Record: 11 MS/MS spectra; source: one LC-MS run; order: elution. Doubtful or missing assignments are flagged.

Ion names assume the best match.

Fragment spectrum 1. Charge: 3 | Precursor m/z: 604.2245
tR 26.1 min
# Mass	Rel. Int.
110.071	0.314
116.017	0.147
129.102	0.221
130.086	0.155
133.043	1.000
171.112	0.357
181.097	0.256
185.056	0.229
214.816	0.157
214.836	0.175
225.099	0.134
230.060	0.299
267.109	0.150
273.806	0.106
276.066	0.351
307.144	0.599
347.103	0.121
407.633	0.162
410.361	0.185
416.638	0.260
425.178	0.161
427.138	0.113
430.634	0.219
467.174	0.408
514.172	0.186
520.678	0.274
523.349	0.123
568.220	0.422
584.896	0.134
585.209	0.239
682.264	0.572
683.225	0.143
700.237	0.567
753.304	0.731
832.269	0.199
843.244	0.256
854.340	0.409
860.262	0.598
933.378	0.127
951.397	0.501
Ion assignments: 110.071 is imm(H); 129.102 is y1-H2O; 130.086 is y1-NH3; 133.043 is a1; 225.099 is internal SH; 267.109 is internal HE; 276.066 is b2; 307.144 is y2; 347.103 is b3; 425.178 is internal ASHE; 427.138 is internal HEC[+57.0215]; 430.634 is b7++; 514.172 is internal SHEC[+57.0215]; 520.678 is b9-H2O++; 700.237 is b6; 753.304 is y6; 832.269 is a7; 854.340 is y7; 860.262 is b7; 933.378 is y8-H2O; 951.397 is y8
Peptide call: C[+57.0215]DASHEC[+57.0215]PTGNTC[+71.0371]C[+57.0215]K (leaning, 70%)

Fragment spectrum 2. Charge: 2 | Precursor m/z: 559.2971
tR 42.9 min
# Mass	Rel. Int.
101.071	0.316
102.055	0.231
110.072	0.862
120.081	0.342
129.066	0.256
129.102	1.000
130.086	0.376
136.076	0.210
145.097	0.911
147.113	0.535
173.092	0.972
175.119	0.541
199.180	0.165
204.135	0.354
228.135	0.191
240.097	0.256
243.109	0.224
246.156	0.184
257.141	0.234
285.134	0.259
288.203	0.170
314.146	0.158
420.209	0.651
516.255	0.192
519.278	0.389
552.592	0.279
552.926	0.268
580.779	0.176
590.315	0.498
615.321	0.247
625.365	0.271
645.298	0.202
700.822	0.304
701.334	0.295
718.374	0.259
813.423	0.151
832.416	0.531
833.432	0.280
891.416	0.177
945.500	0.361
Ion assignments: 101.071 is imm(Q); 102.055 is imm(E); 129.102 is y1-H2O; 130.086 is y1-NH3; 145.097 is a2; 147.113 is y1; 173.092 is b2; 204.135 is y2; 228.135 is internal LN; 243.109 is internal NQ; 314.146 is internal NQA; 420.209 is y4; 519.278 is y5; 590.315 is y6; 718.374 is y7; 832.416 is y8; 945.500 is y9
Peptide call: TALNQAVSEGK (confident, 99%)
Monoisotopic mass: 1116.5775 Da | Intensity explained: 56%

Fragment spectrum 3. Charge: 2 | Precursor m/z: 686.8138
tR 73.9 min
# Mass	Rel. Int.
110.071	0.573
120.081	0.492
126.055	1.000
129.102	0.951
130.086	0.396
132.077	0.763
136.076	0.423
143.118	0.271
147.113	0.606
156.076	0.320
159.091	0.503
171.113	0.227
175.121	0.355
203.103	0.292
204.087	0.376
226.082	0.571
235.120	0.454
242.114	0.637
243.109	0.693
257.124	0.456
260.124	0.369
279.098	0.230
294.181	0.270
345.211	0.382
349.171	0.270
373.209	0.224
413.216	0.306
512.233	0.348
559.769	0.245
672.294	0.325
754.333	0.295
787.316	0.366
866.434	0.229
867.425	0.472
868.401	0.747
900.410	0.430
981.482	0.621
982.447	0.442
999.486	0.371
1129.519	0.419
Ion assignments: 120.081 is imm(F); 129.102 is y1-H2O; 130.086 is y1-NH3; 136.076 is imm(Y); 147.113 is y1; 226.082 is b2-NH3; 243.109 is b2; 349.171 is y3; 512.233 is y4; 754.333 is y6; 867.425 is y7; 982.447 is y8; 1129.519 is y9
Peptide call: NQFDLNQYSDK selected as M+1 (confident, 99%)
Monoisotopic mass: 1370.6103 Da | Intensity explained: 36%

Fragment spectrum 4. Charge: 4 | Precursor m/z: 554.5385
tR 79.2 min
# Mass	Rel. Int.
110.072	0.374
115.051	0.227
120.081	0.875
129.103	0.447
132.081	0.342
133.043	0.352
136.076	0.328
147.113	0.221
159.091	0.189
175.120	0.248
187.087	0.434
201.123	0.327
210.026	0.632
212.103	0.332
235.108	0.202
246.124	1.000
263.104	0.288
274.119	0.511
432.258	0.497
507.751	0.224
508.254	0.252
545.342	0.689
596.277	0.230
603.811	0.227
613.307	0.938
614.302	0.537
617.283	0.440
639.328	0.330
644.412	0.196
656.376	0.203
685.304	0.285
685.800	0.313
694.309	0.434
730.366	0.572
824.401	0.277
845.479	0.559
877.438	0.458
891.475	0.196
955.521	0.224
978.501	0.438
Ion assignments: 120.081 is imm(F); 129.103 is y1-H2O; 147.113 is y1; 596.277 is b5-NH3; 603.811 is y10++; 613.307 is b5; 639.328 is y11++; 824.401 is b7; 891.475 is y7; 978.501 is y8
Peptide call: LRDNNPNIADLSDQFRPTK selected as M+1 (fairly confident, 90%)
Monoisotopic mass: 2213.1189 Da | Intensity explained: 26%

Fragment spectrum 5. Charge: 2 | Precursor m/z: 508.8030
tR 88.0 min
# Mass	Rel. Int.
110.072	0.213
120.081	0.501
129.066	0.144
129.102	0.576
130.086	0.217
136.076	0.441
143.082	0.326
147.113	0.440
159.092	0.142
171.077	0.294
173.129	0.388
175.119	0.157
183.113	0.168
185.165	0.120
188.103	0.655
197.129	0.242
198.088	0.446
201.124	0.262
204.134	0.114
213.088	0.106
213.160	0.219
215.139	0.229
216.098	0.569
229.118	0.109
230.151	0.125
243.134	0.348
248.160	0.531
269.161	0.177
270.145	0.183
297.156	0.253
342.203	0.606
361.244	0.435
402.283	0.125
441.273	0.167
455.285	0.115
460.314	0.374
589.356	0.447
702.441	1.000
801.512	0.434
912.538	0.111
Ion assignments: 129.102 is y1-H2O; 130.086 is y1-NH3; 147.113 is y1; 173.129 is internal TV-CO; 183.113 is internal TV-H2O; 185.165 is internal VL-CO; 188.103 is a2; 197.129 is internal LT-H2O; 198.088 is b2-H2O; 201.124 is internal TV; 213.160 is internal VL; 215.139 is internal LT; 216.098 is b2; 229.118 is internal EV; 230.151 is y2-H2O; 243.134 is internal LE; 248.160 is y2; 297.156 is b3-H2O; 342.203 is internal VLE; 361.244 is y3; 441.273 is internal VLEV; 455.285 is internal LEVL; 460.314 is y4; 589.356 is y5; 702.441 is y6; 801.512 is y7
Peptide call: NTVLEVLTK (confident, 99%)
Monoisotopic mass: 1015.5914 Da | Intensity explained: 76%

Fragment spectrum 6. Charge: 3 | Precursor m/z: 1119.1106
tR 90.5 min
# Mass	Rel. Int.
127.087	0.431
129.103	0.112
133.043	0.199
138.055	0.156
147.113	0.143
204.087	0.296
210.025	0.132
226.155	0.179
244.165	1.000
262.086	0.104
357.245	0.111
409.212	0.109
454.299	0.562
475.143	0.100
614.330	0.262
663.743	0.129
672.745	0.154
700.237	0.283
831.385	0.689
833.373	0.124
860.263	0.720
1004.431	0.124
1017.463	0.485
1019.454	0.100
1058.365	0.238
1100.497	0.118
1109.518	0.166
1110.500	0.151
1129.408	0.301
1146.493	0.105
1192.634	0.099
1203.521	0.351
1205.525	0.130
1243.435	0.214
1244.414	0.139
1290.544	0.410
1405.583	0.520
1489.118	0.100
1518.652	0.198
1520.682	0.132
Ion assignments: 129.103 is y1-H2O; 133.043 is a1; 147.113 is y1; 226.155 is y2-H2O; 244.165 is y2; 262.086 is internal TC[+57.0215]; 357.245 is y3; 454.299 is y4; 475.143 is internal GC[+57.0215]C[+57.0215]P; 614.330 is y5; 831.385 is y7; 1017.463 is y8; 1146.493 is y9; 1203.521 is y10; 1290.544 is y11; 1405.583 is y12; 1518.652 is y13
Peptide call: C[+57.0215]DESHEC[+57.0215]PTGNTC[+57.0215]C[+57.0215]KLDSGEWGC[+57.0215]C[+57.0215]PLPK selected as M+1 (fairly confident, 85%)
Monoisotopic mass: 3353.2974 Da | Intensity explained: 55%

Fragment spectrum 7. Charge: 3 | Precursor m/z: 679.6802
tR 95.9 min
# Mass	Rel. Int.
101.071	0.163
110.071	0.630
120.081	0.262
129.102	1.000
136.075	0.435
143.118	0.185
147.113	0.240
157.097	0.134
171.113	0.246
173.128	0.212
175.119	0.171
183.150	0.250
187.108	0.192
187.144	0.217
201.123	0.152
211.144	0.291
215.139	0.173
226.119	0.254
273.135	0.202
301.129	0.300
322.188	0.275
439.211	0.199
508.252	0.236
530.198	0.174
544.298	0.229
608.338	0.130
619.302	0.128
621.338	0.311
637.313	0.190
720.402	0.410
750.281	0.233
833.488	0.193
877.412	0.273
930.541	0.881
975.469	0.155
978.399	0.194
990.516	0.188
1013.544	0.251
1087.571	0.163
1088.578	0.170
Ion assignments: 110.071 is imm(H); 120.081 is imm(F); 136.075 is imm(Y); 143.118 is internal GL-CO; 171.113 is internal GL; 175.119 is y1; 183.150 is internal PL-CO; 211.144 is internal PL; 226.119 is y3++; 273.135 is a2; 301.129 is b2; 322.188 is y2; 508.252 is y4; 530.198 is b4; 621.338 is y5; 720.402 is y6; 750.281 is b6; 833.488 is y7; 930.541 is y8; 978.399 is b8
Peptide call: HYNDYGLDKPLVIGEFR selected as M+1 (fairly confident, 90%)
Monoisotopic mass: 2035.0163 Da | Intensity explained: 57%

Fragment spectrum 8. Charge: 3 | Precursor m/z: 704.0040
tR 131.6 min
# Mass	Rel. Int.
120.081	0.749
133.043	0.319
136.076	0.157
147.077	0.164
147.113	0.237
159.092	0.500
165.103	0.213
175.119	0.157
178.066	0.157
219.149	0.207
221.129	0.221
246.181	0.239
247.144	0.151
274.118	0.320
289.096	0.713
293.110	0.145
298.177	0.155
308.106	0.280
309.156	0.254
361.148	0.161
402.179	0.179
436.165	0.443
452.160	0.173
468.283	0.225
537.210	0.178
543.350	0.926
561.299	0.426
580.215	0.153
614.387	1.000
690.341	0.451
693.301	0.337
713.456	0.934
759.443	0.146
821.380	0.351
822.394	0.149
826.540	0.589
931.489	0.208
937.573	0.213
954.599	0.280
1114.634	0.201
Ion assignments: 120.081 is imm(F); 133.043 is imm(C(cam)); 159.092 is imm(W); 175.119 is y1; 436.165 is internal FC[+57.0215]Q; 561.299 is y5; 690.341 is y6; 821.380 is y7
Peptide call: IVFC[+57.0215]QPIDAGWMEGTVER selected as M+2 (tentative, 60%)

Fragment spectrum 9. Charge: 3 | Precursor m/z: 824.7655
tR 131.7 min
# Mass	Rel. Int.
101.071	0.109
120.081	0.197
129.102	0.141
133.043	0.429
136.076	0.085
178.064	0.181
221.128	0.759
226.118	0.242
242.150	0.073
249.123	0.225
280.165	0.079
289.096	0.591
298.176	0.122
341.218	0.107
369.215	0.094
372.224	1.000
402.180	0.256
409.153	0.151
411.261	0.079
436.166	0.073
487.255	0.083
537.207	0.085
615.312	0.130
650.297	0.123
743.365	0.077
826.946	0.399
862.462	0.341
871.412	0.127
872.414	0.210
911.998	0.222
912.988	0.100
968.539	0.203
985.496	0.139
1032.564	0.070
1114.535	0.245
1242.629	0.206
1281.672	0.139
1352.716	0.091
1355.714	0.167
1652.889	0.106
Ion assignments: 101.071 is imm(Q); 120.081 is imm(F); 129.102 is y1-H2O; 133.043 is imm(C(cam)); 221.128 is a2; 226.118 is internal PQ; 242.150 is internal QL; 249.123 is b2; 280.165 is internal PTV-H2O; 289.096 is internal C[+57.0215]Q; 298.176 is internal PTV; 341.218 is internal QLV; 369.215 is internal VAPT; 372.224 is y3; 402.180 is internal C[+57.0215]QL; 409.153 is b3; 436.166 is internal FC[+57.0215]Q; 487.255 is y4; 537.207 is b4; 615.312 is y6; 650.297 is b5; 743.365 is y7; 826.946 is y15++; 862.462 is y16++; 872.414 is y8; 911.998 is y17++; 968.539 is y18++; 1032.564 is y19++; 1114.535 is y10; 1355.714 is y12; 1652.889 is y15
Peptide call: TFC[+57.0215]QLVAPTVVK[+14.0157]E[+14.0157]VEQGADPQK (doubtful, 35%); or TFC[+57.0215]QLVAPTVVK[+14.0157]EVE[+14.0157]QGADPQK (doubtful, 20%)
Localization is not certain.

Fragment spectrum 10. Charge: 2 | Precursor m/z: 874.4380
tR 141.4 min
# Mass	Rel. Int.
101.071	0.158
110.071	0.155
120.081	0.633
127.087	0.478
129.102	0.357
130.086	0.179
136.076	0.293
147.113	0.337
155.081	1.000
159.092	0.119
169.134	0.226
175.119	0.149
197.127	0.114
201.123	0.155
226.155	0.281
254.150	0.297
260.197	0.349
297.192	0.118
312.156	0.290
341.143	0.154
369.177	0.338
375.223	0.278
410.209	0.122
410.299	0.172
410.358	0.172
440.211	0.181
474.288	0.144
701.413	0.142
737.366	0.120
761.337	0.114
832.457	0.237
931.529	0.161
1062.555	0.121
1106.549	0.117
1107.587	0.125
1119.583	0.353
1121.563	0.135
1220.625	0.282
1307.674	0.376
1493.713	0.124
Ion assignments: 127.087 is a2; 129.102 is y1-H2O; 130.086 is y1-NH3; 147.113 is y1; 155.081 is b2; 169.134 is internal PV-CO; 197.127 is internal PV; 226.155 is a3; 254.150 is b3; 260.197 is y2; 312.156 is internal PVD; 369.177 is b4; 375.223 is y3; 440.211 is b5; 474.288 is y4; 701.413 is y6; 832.457 is y7; 931.529 is y8; 1062.555 is y9; 1119.583 is y10; 1220.625 is y11; 1307.674 is y12; 1493.713 is y14
Peptide call: GPVDASTGMVMNLVDLK selected as M+1 (confident, 99%)
Monoisotopic mass: 1745.8692 Da | Intensity explained: 69%

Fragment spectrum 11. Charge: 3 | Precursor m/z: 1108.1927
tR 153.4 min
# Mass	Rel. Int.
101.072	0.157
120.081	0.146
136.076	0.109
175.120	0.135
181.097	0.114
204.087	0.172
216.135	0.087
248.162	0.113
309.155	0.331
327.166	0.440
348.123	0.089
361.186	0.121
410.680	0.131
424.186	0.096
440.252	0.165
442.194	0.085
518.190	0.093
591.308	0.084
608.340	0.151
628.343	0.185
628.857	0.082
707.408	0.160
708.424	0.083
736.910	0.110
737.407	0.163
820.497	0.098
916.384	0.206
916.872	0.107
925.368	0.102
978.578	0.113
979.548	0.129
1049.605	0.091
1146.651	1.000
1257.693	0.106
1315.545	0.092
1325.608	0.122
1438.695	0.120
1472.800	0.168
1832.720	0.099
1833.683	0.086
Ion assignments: 101.072 is a1; 120.081 is imm(F); 248.162 is y2; 309.155 is internal PTQ-H2O; 327.166 is internal PTQ; 361.186 is internal VNF; 440.252 is internal PASAI; 442.194 is b5-NH3; 518.190 is internal C[+57.0215]ELD; 591.308 is y5-NH3; 608.340 is y5; 628.857 is y12-H2O++; 707.408 is y6; 736.910 is y14++; 737.407 is y14++ iso1; 820.497 is y7; 916.384 is b16-H2O++; 916.872 is b16-NH3++; 925.368 is b16++; 978.578 is y9; 1049.605 is y10; 1146.651 is y11; 1257.693 is y12-NH3; 1315.545 is b12-NH3; 1472.800 is y14; 1832.720 is b16-NH3
Peptide call: QGSVSDNSC[+57.0215]HLFC[+57.0215]ELDPTQPASAIVNFVTK selected as M+1 (fairly confident, 90%)
Monoisotopic mass: 3320.5442 Da | Intensity explained: 73%

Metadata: Sample origin: Dreissena rostriformis bugensis. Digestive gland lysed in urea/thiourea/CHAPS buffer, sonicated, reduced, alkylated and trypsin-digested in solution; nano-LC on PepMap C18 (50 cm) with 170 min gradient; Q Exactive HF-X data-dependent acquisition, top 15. The sample: material: digestive gland. The enzyme used for digestion was trypsin. Which instrument? Q Exactive HF-X.